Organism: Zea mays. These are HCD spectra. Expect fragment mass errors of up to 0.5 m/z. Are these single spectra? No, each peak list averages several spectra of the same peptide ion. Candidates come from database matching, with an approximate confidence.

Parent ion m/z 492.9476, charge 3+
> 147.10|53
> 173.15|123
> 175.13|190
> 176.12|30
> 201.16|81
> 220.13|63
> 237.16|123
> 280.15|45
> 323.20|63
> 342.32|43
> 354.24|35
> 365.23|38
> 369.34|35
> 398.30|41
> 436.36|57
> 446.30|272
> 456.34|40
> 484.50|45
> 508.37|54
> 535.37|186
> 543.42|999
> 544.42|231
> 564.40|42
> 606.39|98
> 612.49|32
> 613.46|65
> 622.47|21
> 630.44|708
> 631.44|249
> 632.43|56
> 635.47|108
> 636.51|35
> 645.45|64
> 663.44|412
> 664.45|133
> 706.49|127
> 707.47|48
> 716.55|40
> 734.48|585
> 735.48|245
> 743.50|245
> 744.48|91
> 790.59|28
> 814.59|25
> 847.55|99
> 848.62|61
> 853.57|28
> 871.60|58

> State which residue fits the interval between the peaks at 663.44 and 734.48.
The separation is 71.04, consistent with alanine (A) at residue mass 71.04.

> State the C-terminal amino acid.
Arginine (R)

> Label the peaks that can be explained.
{"175.13": "y1 +R", "446.30": "y4 +SLA", "543.42": "y5 +P", "630.44": "y6 +S", "743.50": "y7 +L", "814.59": "y8 +A", "871.60": "y9 +G", "436.36": "y9 2+", "237.16": "b2 +VH", "365.23": "b4 +GA", "535.37": "b6 +GL", "606.39": "b7 +A", "663.44": "b8 +G", "734.48": "b9 +A", "847.55": "b10 +L", "342.32": "y3-NH3", "613.46": "y6-NH3", "853.57": "y9-H2O", "645.45": "b8-H2O", "323.20": "b8-H2O 2+", "635.47": "a8", "706.49": "a9", "544.42": "y5 isotope", "631.44": "y6 isotope", "664.45": "b8 isotope", "735.48": "b9 isotope", "744.48": "y7 isotope", "848.62": "b10 isotope"}

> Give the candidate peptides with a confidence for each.
- VHGAGLAGALSPSLAR (very strong)

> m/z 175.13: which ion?
At m/z 175.13 the ion is y1, which denotes the last residue (R), charge 1+.